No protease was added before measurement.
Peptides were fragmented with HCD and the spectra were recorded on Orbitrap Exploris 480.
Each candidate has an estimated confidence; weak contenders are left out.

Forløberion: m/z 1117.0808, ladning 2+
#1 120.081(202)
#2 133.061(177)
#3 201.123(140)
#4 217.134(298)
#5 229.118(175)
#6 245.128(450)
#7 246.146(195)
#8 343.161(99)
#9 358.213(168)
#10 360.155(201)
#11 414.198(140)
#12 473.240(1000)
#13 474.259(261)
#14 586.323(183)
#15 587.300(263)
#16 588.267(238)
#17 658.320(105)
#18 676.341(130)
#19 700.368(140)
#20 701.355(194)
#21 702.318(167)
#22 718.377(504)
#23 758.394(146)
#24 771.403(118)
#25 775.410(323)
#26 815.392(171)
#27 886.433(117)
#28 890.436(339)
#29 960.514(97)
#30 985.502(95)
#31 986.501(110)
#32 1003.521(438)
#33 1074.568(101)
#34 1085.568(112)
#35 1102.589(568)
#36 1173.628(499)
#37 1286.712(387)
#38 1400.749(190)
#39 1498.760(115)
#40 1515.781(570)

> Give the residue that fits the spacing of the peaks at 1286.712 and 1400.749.
They sit 114.037 apart, and that matches asparagine (N) (residue mass 114.043).

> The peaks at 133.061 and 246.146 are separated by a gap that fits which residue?
The gap amounts to 113.085; the matching residue is leucine or isoleucine (L/I) at residue mass 113.084.

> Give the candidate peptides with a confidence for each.
AAFNSGKVDIVAINDPFIDLN - near certain, 99%

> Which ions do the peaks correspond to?
120.081 imm F, 133.061 y_1, 217.134 internal-PF-CO, 229.118 y_2-NH3, 245.128 internal-PF, 246.146 y_2, 343.161 y_3-H2O, 358.213 internal-PFI, 360.155 internal-DPF, 414.198 internal-AIND, 473.240 internal-DPFI, 474.259 y_4, 586.323 internal-PFIDL, 676.341 b_7, 700.368 y_6-H2O, 701.355 y_6-NH3, 718.377 y_6, 758.394 b_15^2+, 775.410 b_8, 815.392 y_7-H2O, 890.436 b_9, 985.502 b_10-H2O, 986.501 b_10-NH3, 1003.521 b_10, 1085.568 b_11-NH3, 1102.589 b_11, 1173.628 b_12, 1286.712 b_13, 1400.749 b_14, 1498.760 b_15-NH3, 1515.781 b_15

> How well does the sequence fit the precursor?
The error is +2.0 ppm relative to the theoretical m/z of 1117.0786.